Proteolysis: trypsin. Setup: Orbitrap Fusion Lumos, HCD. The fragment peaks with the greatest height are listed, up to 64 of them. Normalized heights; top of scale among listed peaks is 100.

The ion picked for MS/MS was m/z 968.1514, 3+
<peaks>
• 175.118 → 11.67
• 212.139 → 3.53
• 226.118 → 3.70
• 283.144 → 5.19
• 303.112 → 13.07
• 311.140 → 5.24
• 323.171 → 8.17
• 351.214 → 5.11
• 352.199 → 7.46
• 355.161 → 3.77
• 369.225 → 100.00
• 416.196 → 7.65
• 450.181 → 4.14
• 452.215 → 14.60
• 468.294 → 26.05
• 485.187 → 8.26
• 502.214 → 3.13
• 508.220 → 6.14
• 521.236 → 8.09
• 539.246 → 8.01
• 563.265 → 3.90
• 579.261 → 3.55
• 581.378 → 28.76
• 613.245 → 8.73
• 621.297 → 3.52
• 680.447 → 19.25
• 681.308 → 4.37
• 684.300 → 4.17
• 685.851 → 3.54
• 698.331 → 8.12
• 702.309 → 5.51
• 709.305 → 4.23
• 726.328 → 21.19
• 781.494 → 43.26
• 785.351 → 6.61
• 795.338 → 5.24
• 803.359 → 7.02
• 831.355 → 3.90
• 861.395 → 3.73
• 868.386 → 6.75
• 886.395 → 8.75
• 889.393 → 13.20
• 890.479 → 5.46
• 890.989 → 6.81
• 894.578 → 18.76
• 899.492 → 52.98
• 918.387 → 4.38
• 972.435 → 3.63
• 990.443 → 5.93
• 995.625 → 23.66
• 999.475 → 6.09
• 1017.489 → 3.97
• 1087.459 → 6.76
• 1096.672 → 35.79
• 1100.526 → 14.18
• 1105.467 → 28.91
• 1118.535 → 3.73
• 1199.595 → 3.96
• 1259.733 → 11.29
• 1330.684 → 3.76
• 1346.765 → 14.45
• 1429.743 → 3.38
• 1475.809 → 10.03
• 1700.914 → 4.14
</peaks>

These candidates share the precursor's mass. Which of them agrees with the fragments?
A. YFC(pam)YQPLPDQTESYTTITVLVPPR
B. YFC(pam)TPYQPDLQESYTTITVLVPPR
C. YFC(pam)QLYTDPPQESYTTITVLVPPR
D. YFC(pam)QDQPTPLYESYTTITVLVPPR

C
Compare the matched b and y ions: 14 for A, 14 for B, 21 for C and 15 for D.

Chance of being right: 90%
Labelled peaks: y(1) = 175.118; PQ internal = 226.118; a(2) = 283.144; C(pam)Q internal = 303.112; b(2) = 311.140; PPQ internal = 323.171; y(3)-H2O = 351.214; y(3)-NH3 = 352.199; PQE internal = 355.161; y(3) = 369.225; C(pam)QL internal = 416.196; FC(pam)Q internal = 450.181; PPQE internal = 452.215; y(4) = 468.294; b(3) = 485.187; PPQES internal = 539.246; FC(pam)QL internal = 563.265; C(pam)QLY internal = 579.261; y(5) = 581.378; b(4) = 613.245; y(6) = 680.447; a(5) = 698.331; PPQESY internal = 702.309; b(5)-NH3 = 709.305; b(5) = 726.328; y(7) = 781.494; a(6) = 861.395; b(6) = 889.393; y(16)-H2O 2+ = 890.479; y(8) = 894.578; y(16) 2+ = 899.492; b(7)-H2O = 972.435; b(7) = 990.443; y(9) = 995.625; b(8)-H2O = 1087.459; y(10) = 1096.672; b(8) = 1105.467; y(11) = 1259.733; y(12) = 1346.765; y(13) = 1475.809; y(15) = 1700.914